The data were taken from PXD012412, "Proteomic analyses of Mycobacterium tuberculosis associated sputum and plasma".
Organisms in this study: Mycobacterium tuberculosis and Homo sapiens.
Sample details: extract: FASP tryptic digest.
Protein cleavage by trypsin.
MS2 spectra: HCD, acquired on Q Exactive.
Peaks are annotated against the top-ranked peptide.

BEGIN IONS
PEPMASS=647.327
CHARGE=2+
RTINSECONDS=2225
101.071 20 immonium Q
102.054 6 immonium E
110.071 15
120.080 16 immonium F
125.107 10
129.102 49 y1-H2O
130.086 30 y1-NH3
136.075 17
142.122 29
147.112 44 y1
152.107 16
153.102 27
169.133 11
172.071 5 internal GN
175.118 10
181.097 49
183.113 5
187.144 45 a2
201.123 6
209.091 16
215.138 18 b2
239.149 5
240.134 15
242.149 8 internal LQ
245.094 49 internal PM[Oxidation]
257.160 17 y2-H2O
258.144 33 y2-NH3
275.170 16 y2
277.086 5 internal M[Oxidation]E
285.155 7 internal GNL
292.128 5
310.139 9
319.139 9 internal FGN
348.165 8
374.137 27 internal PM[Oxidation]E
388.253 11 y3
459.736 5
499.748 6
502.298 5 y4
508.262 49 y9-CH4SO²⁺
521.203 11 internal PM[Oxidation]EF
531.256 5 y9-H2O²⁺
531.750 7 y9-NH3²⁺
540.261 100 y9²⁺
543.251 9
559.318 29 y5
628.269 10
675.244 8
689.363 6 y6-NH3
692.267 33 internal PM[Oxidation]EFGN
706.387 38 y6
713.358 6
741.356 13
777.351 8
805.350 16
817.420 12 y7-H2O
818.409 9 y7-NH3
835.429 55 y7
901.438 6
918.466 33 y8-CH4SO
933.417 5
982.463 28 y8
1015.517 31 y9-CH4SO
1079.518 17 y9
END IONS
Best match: LTPM[Oxidation]EFGNLQK
ID confidence: very strong, 99%
PTMs: oxidation on M4
Formula: C57H92N14O18S
Calculated mass: 1292.6435 Da
Matched intensity: 72%
Protein: Mucin-5AC (MUC5AC, P98088)
Location: 230-240
Taxon: Homo sapiens